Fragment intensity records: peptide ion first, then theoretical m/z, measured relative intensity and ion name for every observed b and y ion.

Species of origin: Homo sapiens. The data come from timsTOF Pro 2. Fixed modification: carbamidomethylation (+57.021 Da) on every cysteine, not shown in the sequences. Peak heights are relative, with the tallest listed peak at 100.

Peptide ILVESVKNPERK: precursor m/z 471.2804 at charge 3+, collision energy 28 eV
227.175 9 b2+
322.180 100 y5++
432.257 32 y3+
479.277 59 y8++
529.309 45 y4+
543.799 80 y9++
593.333 75 y10++
643.352 32 y5+
649.875 52 y11++
771.447 28 y6+
870.516 29 y7+
957.548 18 y8+
1086.590 23 y9+

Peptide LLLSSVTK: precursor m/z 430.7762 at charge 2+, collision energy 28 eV
434.261 100 y4+
521.293 92 y5+
613.392 95 b6+
634.377 75 y6+
747.461 77 y7+

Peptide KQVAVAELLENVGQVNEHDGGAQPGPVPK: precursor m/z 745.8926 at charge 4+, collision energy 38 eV
476.795 66 b9++
497.308 24 y5+
526.335 42 b5+
541.316 87 b10++
594.361 39 y6+
597.372 58 b6+
598.338 98 b11++
647.872 20 b12++
701.839 46 y14++
726.414 62 b7+
740.412 54 b14++
815.403 47 y16++
839.499 33 b8+
843.913 87 y17++
893.448 77 y18++
907.500 49 y10+
950.469 83 y19++
952.583 29 b9+
1014.990 100 y20++
1022.527 7 y11+
1351.758 24 b13+

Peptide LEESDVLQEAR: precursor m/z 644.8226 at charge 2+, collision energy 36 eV
243.134 91 b2+
375.199 69 y3+
616.341 100 y5+
715.410 42 y6+
786.388 66 b7+
917.469 95 y8+
1046.511 54 y9+

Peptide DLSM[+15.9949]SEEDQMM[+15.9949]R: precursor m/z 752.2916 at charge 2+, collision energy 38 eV
316.150 93 b3+
322.154 5 y2+
453.195 41 y3+
550.218 44 b5+
581.253 53 y4+
696.280 26 y5+
825.323 38 y6+
923.330 26 b8+
954.366 20 y7+
1041.398 11 y8+
1051.388 22 b9+
1188.433 100 y9+
1275.465 18 y10+